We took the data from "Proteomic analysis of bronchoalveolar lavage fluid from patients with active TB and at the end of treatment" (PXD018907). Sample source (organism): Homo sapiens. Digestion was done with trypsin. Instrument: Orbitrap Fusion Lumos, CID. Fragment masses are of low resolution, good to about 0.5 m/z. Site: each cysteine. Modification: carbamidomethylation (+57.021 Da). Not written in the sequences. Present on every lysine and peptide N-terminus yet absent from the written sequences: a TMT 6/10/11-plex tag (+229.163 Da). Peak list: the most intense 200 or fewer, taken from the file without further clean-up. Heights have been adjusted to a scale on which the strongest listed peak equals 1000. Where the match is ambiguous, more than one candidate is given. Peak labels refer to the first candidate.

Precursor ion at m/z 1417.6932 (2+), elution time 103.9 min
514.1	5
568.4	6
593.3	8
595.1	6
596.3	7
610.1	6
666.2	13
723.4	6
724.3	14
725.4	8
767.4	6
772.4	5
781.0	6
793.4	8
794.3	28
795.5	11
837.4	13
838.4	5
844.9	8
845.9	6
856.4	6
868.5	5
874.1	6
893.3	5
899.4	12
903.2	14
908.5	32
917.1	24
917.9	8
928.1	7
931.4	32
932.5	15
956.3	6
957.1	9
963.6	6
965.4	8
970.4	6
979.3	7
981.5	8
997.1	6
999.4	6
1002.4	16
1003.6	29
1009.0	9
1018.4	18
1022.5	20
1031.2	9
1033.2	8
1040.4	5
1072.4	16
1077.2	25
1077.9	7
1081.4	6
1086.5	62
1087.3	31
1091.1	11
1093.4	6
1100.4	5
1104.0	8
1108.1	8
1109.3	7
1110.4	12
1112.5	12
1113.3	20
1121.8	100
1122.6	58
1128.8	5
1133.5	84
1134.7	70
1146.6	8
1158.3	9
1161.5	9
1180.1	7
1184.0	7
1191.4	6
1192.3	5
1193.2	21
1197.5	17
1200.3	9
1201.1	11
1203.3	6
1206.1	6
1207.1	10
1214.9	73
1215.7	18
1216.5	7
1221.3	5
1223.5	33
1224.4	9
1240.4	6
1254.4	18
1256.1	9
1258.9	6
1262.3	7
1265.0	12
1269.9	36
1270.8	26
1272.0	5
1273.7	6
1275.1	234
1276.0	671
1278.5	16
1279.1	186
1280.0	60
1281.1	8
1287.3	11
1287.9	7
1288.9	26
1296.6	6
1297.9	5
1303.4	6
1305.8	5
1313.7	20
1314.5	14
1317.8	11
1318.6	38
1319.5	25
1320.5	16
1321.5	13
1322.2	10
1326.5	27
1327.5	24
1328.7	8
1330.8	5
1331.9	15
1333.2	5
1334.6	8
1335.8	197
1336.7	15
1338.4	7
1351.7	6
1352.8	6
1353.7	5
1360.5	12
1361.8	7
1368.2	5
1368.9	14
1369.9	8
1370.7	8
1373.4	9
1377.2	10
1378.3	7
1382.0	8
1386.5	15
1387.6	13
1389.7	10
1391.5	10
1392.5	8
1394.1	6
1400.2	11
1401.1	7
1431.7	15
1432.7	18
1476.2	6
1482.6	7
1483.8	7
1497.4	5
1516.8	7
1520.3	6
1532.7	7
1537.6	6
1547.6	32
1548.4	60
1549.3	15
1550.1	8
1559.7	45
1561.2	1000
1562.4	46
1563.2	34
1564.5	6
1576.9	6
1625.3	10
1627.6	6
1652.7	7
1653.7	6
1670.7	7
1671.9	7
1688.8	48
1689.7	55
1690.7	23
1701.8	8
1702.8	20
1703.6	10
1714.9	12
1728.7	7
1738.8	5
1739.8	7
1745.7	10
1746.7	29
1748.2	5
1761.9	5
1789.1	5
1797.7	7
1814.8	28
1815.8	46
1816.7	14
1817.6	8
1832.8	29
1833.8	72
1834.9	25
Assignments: 794.3 -> b5, 931.4 -> b6 +H, 1133.5 -> b8 +SD, 1318.6 -> b10 +GQ, 1559.7 -> b12 +LQ, 1688.8 -> b13 +E, 1832.8 -> b15 +GS, 1121.8 -> b19++, 1814.8 -> b15-H2O, 1815.8 -> b15-NH3, 795.5 -> b5 isotope, 932.5 -> b6 isotope, 1134.7 -> b8 isotope, 1319.5 -> b10 isotope, 1689.7 -> b13 isotope, 1816.7 -> b15-NH3 isotope
Best hit: YLCGAHSDGQLQEGSPIQAWQLF (99%)
Theoretical neutral mass: 2833.3697 Da; Precursor mass error: +0.8 ppm; Explained intensity: 13%; Cleavages seen: 8 of 22; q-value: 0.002; Protein's organism: Homo sapiens; Order taken from the database: Y1-A5, S7-D8, G9-Q10, L11-Q12, G14-S15, P16-A19, W20-F23